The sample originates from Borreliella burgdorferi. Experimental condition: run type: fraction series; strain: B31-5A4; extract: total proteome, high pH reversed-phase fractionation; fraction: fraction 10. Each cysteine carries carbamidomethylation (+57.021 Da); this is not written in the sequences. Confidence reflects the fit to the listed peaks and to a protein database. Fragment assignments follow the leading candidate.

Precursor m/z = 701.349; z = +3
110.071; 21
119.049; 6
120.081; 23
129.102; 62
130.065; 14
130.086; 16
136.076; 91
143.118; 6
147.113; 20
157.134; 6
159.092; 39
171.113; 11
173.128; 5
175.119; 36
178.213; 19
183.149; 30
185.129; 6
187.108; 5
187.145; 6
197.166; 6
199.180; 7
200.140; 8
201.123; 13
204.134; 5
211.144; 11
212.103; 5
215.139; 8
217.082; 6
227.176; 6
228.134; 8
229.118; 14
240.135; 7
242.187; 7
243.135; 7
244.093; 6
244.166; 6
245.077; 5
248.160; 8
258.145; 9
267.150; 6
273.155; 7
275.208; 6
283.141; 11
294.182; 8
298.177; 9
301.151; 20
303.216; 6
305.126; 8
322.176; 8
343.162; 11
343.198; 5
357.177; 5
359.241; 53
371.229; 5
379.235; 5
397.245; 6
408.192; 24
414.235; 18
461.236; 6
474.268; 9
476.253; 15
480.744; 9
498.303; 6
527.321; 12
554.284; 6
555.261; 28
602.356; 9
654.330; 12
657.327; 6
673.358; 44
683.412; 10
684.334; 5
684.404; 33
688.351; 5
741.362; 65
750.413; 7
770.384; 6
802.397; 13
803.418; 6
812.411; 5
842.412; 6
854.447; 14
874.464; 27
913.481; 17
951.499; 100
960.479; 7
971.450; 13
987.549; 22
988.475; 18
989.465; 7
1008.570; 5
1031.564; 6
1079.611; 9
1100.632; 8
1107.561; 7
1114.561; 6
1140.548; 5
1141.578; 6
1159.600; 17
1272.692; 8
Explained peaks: 147.11 y1; 248.16 y2; 408.19 y3; 555.26 y4; 654.33 y5; 741.36 y6; 854.45 y7; 951.50 y8; 476.25 y8^2+; 1114.56 y9; 688.35 b6; 802.40 b7; 988.48 b8; 129.10 y1-H2O; 130.09 y1-NH3; 971.45 b8-NH3; 960.48 a8; 298.18 internal-PIS; 371.23 internal-KLE; 397.25 internal-PISV; 461.24 internal-YPIS; 120.08 imm. F; 136.08 imm. Y; 989.47 b8 isotope
Proposed peptide: TSKLEENWYPISVFCTK [near certain]
Molecular formula: C96H144N22O29S | Calculated mass: 2101.0190 Da | Measured neutral mass: 2101.025 Da